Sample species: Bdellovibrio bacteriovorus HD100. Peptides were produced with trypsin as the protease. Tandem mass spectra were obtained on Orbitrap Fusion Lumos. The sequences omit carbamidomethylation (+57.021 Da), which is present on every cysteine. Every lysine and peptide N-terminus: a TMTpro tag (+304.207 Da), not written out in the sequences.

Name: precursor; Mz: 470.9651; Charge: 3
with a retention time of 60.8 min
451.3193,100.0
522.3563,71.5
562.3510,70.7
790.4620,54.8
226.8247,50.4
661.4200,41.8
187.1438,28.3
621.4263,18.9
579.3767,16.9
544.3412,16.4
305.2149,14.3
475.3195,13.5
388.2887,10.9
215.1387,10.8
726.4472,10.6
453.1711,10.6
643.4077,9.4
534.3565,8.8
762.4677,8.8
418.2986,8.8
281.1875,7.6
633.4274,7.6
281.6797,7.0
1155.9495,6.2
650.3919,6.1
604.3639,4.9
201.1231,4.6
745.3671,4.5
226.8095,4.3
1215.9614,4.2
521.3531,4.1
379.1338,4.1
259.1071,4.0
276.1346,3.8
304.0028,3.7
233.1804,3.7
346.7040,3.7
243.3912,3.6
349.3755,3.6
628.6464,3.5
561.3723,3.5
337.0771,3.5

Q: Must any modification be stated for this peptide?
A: No reportable modification.

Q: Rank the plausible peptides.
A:
1. LGSVEVAK [99%]

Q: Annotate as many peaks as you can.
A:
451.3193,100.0 y1
522.3563,71.5 y2
562.3510,70.7 b3
790.4620,54.8 b5
226.8247,50.4 ?
661.4200,41.8 b4
187.1438,28.3 ?
621.4263,18.9 y3
579.3767,16.9 ?
544.3412,16.4 b3-H2O
305.2149,14.3 cleaved tag
475.3195,13.5 b2
388.2887,10.9 ?
215.1387,10.8 ?
726.4472,10.6 ?
453.1711,10.6 ?
643.4077,9.4 b4-H2O
534.3565,8.8 a3
762.4677,8.8 a5
418.2986,8.8 b1
281.1875,7.6 ?
633.4274,7.6 a4
281.6797,7.0 ?
1155.9495,6.2 ?
650.3919,6.1 ?
604.3639,4.9 ?
201.1231,4.6 ?
745.3671,4.5 ?
226.8095,4.3 ?
1215.9614,4.2 ?
521.3531,4.1 ?
379.1338,4.1 ?
259.1071,4.0 ?
276.1346,3.8 ?
304.0028,3.7 ?
233.1804,3.7 ?
346.7040,3.7 ?
243.3912,3.6 ?
349.3755,3.6 ?
628.6464,3.5 ?
561.3723,3.5 ?
337.0771,3.5 ?

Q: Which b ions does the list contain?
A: b1, b2, b3, b4 and b5.

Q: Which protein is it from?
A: Two-component response regulator (Bd2402, Q6MKI8), residues 544 to 551.